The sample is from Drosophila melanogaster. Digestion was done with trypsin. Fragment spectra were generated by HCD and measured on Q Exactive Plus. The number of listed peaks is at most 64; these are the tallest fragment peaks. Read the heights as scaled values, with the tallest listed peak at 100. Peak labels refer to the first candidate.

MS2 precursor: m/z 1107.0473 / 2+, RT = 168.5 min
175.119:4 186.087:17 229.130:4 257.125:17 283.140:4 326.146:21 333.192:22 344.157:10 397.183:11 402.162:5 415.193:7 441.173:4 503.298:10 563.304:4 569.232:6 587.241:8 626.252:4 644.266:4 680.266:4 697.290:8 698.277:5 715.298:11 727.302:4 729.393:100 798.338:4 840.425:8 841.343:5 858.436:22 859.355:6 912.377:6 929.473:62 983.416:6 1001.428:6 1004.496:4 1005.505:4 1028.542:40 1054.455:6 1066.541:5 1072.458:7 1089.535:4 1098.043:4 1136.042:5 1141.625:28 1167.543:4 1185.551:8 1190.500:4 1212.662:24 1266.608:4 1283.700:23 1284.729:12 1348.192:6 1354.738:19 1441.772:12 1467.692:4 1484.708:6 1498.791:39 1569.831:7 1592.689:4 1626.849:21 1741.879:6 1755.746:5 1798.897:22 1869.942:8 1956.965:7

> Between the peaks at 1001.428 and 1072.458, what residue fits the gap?
The peaks are 71.030 apart, matching alanine (A) with residue mass 71.037.

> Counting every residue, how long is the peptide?
Its length is 24 residues.

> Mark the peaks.
333.19 → y2+ +WK
503.30 → y4+ +GI
729.39 → y6+ +PE
858.44 → y7+ +E
929.47 → y8+ +A
1028.54 → y9+ +V
1141.63 → y10+ +L
1212.66 → y11+ +A
1283.70 → y12+ +A
1354.74 → y13+ +A
1441.77 → y14+ +S
1498.79 → y15+ +G
1569.83 → y16+ +A
1626.85 → y17+ +G
1741.88 → y18+ +N[+0.9840]
1798.90 → y19+ +G
1869.94 → y20+ +A
1956.97 → y21+ +S
186.09 → b2+ +NA
257.13 → b3+ +A
344.16 → b4+ +S
415.19 → b5+ +A
587.24 → b7+ +GN[+0.9840]
644.27 → b8+ +G
715.30 → b9+ +A
859.36 → b11+ +GS
1001.43 → b13+ +AA
1072.46 → b14+ +A
1185.55 → b15+ +L
1484.71 → b18+ +VAE
840.43 → y7-H2O+
1005.51 → y22-H2O++
326.15 → b4-H2O+
397.18 → b5-H2O+
569.23 → b7-H2O+
626.25 → b8-H2O+
697.29 → b9-H2O+
698.28 → b9-NH3+
841.34 → b11-H2O+
912.38 → b12-H2O+
983.42 → b13-H2O+
1054.46 → b14-H2O+
1167.54 → b15-H2O+
1266.61 → b16-H2O+
229.13 → a3+
1098.04 → precursor-H2O++

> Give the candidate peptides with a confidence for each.
NAASAGN[+0.9840]GAGSAAALVAEPEGIWK [98%]